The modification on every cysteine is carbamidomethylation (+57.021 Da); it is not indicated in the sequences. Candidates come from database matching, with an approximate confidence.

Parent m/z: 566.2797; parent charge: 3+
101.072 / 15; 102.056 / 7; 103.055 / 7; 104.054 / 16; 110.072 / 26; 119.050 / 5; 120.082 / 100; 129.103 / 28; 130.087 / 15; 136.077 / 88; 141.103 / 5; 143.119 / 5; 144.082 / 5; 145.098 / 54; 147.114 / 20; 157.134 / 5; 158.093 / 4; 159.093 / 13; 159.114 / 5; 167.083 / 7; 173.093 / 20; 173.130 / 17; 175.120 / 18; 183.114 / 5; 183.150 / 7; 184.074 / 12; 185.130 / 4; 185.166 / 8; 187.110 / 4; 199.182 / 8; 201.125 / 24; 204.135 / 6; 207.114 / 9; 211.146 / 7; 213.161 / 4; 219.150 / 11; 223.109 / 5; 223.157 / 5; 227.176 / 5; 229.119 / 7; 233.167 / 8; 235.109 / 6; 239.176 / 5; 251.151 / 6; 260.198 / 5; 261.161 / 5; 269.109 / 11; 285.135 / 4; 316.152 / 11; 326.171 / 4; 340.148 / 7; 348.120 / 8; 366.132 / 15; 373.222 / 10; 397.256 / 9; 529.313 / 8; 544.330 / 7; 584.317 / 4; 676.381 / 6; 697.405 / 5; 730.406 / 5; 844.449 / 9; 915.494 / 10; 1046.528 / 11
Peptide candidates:
- TAYSDIMANWFHIK 0.99
Modifications: none
Elemental formula: C79H113N19O21S
Calculated monoisotopic mass: 1695.8079 Da
Backbone bonds with an ion: 9 of 13
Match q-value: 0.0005
Taxon: Candida albicans
Measured neutral mass: 1695.817 Da
Stretches of unproven order: T1-A2, Y3-I6
Explained peaks: 120.082 F immonium; 136.077 Y immonium; 145.098 a2; 129.103 y1-H2O; 110.072 H immonium; 201.125 int(DI-CO); 173.093 b2; 147.114 y1; 104.054 M immonium; 130.087 y1-NH3; 366.132 int(YSD); 159.093 W immonium; 1046.528 y8; 316.152 int(SDI); 915.494 y7; 207.114 int(AY-CO); 397.256 y3; 844.449 y6; 348.120 int(YSD-H2O); 544.330 y4; 229.119 int(DI); 251.151 int(HI); 235.109 int(AY); 223.157 int(HI-CO); 730.406 y5; 260.198 y2; 285.135 int(FH)

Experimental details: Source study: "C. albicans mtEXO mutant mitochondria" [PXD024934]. Species of origin: Candida albicans. Recorded for this sample: material: isolated mitochondria; extract: FASP trypsin digest. The proteins were cleaved with trypsin. The instrument was LTQ Orbitrap Elite, and the fragmentation method was HCD.